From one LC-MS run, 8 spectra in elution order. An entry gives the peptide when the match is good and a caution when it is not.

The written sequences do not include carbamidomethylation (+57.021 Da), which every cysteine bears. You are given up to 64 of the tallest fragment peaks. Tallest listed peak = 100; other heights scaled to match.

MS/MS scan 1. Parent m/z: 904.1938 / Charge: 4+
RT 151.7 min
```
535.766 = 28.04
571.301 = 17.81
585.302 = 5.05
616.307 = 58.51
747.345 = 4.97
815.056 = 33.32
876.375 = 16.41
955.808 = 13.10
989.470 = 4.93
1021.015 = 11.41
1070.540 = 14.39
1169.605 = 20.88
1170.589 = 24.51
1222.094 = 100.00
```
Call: HYQKVEGLDVPESFVTHRDNATVIEMPGTEGR at M+2
Reliability: 0.60
Also possible: something unlisted (prob. 0.40)
Identified fragments:
1222.094 y22^2
616.307 y6
815.056 y22^3
535.766 b9^2
1169.605 b10
876.375 y8
1070.540 b9
955.808 b25^3
585.302 b10^2
747.345 y7
989.470 y9

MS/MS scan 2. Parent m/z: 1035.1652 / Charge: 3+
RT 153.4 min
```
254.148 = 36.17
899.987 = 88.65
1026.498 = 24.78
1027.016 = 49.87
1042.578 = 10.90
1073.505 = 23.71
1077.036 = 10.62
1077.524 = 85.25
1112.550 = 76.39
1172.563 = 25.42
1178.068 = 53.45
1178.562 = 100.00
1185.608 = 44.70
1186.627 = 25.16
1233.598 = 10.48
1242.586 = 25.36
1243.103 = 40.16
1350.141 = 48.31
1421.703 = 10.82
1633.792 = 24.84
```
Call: ITGMSQQ(deam)MATASEQQSHVAEDINQQIVR at M+2
Reliability: 0.50
Also possible: ITGMSQQMATASEQQSHVAEDINQQIVR at M+3 (prob. 0.30); something unlisted (prob. 0.20)
Identified fragments, taking the likeliest candidate:
1178.562 y21^2 M+1
1112.550 y20^2
1178.068 y21^2
1350.141 y24^2
1185.608 y10
254.148 b3-H2O
1242.586 y22^2
1026.498 y18^2
1077.036 y19^2
1233.598 y22-H2O^2

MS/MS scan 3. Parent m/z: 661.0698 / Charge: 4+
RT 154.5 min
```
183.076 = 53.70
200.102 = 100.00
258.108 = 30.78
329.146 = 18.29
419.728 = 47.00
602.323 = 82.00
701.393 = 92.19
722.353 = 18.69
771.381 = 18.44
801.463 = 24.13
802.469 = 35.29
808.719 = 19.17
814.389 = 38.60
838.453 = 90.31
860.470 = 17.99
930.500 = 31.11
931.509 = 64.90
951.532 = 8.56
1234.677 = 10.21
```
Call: AQEFTTYKDGQSAMMIHVLQGER at M+1
Reliability: 0.90
Residues whose order the peaks leave open: A1-Q2, T5-M15, L19-R23
Identified fragments:
200.102 b2
701.393 y6
838.453 y7
602.323 y5
183.076 b2-NH3
419.728 y7^2
814.389 y21^3
258.108 int. QE
722.353 y19^3
771.381 y20^3
329.146 b3
951.532 y8

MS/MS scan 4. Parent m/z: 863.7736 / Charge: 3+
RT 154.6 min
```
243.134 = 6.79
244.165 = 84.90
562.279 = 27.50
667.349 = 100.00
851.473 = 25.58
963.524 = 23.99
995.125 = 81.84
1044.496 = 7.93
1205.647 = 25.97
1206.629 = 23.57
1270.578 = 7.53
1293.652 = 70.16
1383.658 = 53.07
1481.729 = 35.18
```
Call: YDGASADHPLTAAIPASVALPPGSGPR at M+1
Reliability: 0.60
Also possible: something unlisted (prob. 0.40)
Identified fragments:
667.349 y7
1383.658 b14
1205.647 y13
851.473 y9
1270.578 b13

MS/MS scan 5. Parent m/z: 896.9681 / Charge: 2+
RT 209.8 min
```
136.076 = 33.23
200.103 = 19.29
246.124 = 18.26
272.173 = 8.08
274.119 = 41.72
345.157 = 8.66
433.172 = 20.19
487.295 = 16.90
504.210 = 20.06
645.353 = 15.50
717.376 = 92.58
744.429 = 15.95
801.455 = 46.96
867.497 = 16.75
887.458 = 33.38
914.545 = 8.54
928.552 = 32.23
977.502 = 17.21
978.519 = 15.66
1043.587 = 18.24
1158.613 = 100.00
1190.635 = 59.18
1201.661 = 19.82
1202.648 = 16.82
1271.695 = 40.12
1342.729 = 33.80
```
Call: QASYAIDELSQVAAGLR at M+1
Reliability: 0.99
Residues whose order the peaks leave open: Q1-A2, S3-Y4, S10-V12, A13-R17
Identified fragments:
1158.613 y11
801.455 y8
1271.695 y12
1342.729 y13
887.458 parent-H2O^2
136.076 immonium Y
433.172 b4-NH3
504.210 b5-NH3
200.103 b2
1043.587 y10
487.295 y5
914.545 y9

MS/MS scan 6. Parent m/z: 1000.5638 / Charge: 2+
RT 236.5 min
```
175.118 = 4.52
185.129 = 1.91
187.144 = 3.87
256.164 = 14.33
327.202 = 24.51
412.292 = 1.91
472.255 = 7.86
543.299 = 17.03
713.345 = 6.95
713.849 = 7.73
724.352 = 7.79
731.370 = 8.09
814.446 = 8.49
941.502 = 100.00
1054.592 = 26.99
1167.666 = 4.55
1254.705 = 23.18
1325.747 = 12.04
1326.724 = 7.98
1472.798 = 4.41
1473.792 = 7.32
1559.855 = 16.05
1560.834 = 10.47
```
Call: LAAAISFASLIPLGAQAADAK at M+1
Reliability: 0.99
Residues whose order the peaks leave open: L1-A2, P12-L13, G14-K21
Identified fragments:
941.502 y10
1054.592 y11
327.202 b4
1254.705 y13
1559.855 y16
256.164 b3
1325.747 y14
814.446 b9-H2O
731.370 y8
1473.792 y15 M+1
713.345 y8-H2O
1167.666 y12
1472.798 y15
185.129 b2

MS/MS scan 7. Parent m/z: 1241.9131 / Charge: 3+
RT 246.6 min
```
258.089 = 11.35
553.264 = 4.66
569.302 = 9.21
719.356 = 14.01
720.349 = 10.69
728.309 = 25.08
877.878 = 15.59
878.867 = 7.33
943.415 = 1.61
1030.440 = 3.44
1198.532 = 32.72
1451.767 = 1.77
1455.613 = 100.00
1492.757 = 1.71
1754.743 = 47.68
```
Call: W(ox)VLSTSIIGDGDTLSFGTTPAMPCPASGFGEGSFDK at M+2
Reliability: 0.55
Also possible: WVLSTSIIGDGDTLSFGTTPAM(ox)PCPASGFGEGSFDK at M+2 (prob. 0.05); something unlisted (prob. 0.40)
Identified fragments, taking the likeliest candidate:
1455.613 y14
1754.743 y17
1198.532 y12
728.309 y14^2
877.878 y17^2
258.089 int. PC
553.264 y5
1030.440 y10
943.415 y9

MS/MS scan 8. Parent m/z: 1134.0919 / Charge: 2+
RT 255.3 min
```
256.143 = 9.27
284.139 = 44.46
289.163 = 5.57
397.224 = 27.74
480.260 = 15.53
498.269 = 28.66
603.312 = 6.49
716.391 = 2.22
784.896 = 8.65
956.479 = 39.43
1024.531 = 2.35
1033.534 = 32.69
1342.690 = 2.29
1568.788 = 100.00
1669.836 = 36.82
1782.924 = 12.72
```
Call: TVPWLTPEGDVQQVIGEIER at M+1
Reliability: 0.90
Residues whose order the peaks leave open: T1-V2, P3-W4, P7-E8, G9-V14, G16-R20
Identified fragments:
1568.788 y14
284.139 int. PW
1669.836 y15
1033.534 y18^2
498.269 int. PWLT
397.224 int. PWL
1782.924 y16
256.143 int. PW-CO
784.896 y14^2
603.312 y5
1024.531 y18-H2O^2
1342.690 y12
716.391 y6

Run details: The sample originates from Pseudomonas putida KT2440. Conditions of this sample: strain: PaW85 (KT2440 isogenic); material: whole cells; genotype: truA deletion; medium: M9 glucose + casamino acids; time: mid-log phase. The sample was digested using trypsin. Acquired on LTQ Orbitrap XL.